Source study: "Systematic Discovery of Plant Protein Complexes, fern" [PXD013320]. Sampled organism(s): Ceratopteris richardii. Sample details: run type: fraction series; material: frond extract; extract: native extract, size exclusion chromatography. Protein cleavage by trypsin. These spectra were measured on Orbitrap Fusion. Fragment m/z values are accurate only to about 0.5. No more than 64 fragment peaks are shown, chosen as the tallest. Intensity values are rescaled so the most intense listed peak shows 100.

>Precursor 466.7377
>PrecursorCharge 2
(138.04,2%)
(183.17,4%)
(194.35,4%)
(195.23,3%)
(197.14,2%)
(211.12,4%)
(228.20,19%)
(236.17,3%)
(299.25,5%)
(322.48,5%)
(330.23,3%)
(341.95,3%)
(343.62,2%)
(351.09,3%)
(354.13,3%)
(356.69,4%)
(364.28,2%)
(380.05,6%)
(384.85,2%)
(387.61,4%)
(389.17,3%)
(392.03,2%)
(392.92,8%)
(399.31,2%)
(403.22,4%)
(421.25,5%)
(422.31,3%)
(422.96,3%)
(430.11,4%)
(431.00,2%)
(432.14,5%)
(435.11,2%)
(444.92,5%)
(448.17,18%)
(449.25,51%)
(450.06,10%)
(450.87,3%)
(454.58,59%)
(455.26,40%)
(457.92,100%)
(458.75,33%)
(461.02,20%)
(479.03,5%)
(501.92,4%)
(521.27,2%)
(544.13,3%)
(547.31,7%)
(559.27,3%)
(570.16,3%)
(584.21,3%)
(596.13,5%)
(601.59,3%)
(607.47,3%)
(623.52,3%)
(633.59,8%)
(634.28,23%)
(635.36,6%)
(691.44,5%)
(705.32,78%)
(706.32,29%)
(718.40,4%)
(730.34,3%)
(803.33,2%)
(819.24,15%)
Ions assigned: 211.12 is b2-NH3 | 228.20 is b2 | 299.25 is b3 | 432.14 is y4 | 457.92 is precursor-H2O^2 | 547.31 is y5 | 634.28 is y6 | 635.36 is y6+i | 705.32 is y7 | 706.32 is y7+i | 819.24 is y8
Assignment: LNASDVGEK, 95%
Mass error: -0.2 ppm
Share of listed intensity explained: 42%
Bonds covered: 5 of 8
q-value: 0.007
Source protein: Elongation factor P (KP509_24G041300, A0A8T2RU18)
Position in protein: 142-150
Species: Ceratopteris richardii
Neutral mass: 931.461 Da
Residues the ladder does not order: V6-K9